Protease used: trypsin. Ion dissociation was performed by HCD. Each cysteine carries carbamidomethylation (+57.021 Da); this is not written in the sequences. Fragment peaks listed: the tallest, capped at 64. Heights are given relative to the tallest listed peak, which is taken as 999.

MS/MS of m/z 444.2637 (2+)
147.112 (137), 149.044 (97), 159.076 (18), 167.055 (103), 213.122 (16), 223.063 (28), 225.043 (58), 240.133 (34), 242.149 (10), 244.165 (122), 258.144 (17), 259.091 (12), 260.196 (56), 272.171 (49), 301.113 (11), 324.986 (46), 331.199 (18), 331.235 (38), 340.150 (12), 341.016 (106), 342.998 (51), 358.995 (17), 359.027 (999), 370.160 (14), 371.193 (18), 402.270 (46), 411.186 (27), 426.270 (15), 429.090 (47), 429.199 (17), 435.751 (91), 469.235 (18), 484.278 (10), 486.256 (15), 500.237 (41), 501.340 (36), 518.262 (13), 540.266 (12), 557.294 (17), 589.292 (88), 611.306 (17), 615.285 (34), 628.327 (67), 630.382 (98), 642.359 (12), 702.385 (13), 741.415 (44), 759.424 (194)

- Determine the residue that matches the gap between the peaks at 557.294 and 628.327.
  A difference of 71.033 is observed; it matches alanine (A), residue mass 71.037.

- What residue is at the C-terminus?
  It is lysine (K).

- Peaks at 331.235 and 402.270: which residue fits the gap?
  Here the gap is 71.035, a match for alanine (A) with its residue mass of 71.037.

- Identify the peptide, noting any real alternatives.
  KEEVAALK
Estimated confidence: 99%

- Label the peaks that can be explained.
  y1	147.11
y2	260.20
y3	331.24
y4	402.27
y5	501.34
y6	630.38
y7	759.42
b2	258.14
b4	486.26
b5	557.29
b6	628.33
b7	741.42
b2-18	240.13
b3-17	370.16
b4-17	469.24
b5-17	540.27
b6-17	611.31
precursor-17^2+	435.75
int VAA	242.15
int EVAA	371.19
int EEVA	429.20

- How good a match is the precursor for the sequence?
  From the calculated m/z, 444.2635, an error of +0.5 ppm follows.

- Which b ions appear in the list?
  b2, b4, b5, b6 and b7.

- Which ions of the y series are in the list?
  y1, y2, y3, y4, y5, y6 and y7.

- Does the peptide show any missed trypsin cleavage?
  The enzyme failed to cut after K1, giving a count of 1.